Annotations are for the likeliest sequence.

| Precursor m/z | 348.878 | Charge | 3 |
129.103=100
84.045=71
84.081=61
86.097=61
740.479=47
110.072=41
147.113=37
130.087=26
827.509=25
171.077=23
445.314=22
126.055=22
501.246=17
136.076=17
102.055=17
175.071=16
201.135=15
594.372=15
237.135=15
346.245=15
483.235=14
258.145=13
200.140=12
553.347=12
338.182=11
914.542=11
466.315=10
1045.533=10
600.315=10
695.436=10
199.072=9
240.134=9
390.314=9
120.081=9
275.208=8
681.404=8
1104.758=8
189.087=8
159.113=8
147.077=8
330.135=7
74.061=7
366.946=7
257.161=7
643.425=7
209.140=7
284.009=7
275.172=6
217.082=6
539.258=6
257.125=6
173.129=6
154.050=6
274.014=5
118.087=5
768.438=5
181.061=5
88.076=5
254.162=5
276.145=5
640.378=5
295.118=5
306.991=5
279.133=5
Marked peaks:
ion	m/z
y(1) +K	147.11
y(1)^2+	74.06
y(2) +K	275.21
y(3) +A	346.25
y(4) +V	445.31
b(2) +HV	237.14
b(3) +T	338.18
b(4) +Y	501.25
b(5) +V	600.32
y(1)-H2O	129.10
y(1)-NH3	130.09
b(4)-H2O	483.24
a(2)	209.14
imm(K-NH3)	84.08
imm(H)	110.07
imm(Y)	136.08
Rank 1: HVTYVVAKK
Match confidence: 99%
Mods: none
Matched intensity: 41%
Bond coverage: 7 of 8
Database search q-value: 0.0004
Protein match: pre-rRNA 2'-O-ribose RNA methyltransferase FTSJ3 (FTSJ3, Q8IY81)
Residues: 797-805
Organism: Homo sapiens
Observed mass: 1043.612 Da
Probably mixed in: ESSPRVIQK, charge 3, m/z 348.53; its peaks: b(2) 217.08, y(2) 275.17, y(5) 643.43, y(6) 740.48, y(7) 827.51, y(8) 914.54

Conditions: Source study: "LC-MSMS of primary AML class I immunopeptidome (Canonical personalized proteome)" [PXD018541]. Sample source (organism): Homo sapiens. The sample: material: leukemic blasts; clinical group: acute myeloid leukemia; extract: MHC class I peptides. Protease: none. Data acquired on Q Exactive HF.